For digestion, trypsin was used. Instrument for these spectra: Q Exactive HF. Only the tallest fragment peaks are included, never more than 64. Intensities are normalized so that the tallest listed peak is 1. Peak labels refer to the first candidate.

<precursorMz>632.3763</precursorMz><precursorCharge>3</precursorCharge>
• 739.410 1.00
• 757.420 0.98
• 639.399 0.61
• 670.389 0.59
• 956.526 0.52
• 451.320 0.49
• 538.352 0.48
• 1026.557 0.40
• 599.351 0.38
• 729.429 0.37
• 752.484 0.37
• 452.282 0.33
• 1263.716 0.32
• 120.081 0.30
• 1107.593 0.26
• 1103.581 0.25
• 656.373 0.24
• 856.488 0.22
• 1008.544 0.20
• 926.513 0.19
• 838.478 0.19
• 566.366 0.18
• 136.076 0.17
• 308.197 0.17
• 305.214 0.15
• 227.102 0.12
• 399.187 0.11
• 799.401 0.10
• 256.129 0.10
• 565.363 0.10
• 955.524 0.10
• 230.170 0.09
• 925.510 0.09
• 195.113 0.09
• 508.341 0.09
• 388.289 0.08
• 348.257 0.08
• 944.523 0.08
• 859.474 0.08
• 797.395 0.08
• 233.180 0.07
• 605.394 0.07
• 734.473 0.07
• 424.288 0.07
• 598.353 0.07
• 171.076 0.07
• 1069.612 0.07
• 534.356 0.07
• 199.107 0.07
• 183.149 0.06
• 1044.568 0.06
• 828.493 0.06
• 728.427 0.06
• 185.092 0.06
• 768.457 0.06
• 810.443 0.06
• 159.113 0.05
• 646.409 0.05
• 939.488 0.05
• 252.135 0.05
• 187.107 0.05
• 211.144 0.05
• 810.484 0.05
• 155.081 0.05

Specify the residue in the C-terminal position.
Lysine (K).

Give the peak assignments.
immonium F	120.081
int SV-CO	159.113
int SV	187.107
intact tag	305.214
a1	424.288
y1	451.320
b1	452.282
y2	538.352
b2	599.351
y3	639.399
b3	670.389
a4	729.429
y4-H2O	734.473
b4-H2O	739.410
y4	752.484
b4	757.420
a5	828.493
b5-H2O	838.478
b5	856.488
b6-H2O	925.510
b7-H2O	1026.557
b7	1044.568

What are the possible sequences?
[TMTpro]-FFASVSTVLTSK[TMTpro]
Match confidence: 99%
Not ruled out: n/a

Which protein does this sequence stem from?
Hemoglobin alpha, adult chain 3 (Hba-a1, A0A0A0MP82), residues 131 to 142; number of other genes with the same peptide: 1.

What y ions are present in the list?
y1, y2, y3 and y4.

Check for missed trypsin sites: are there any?
Zero.

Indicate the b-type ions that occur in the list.
b1, b2, b3, b4, b5 and b7.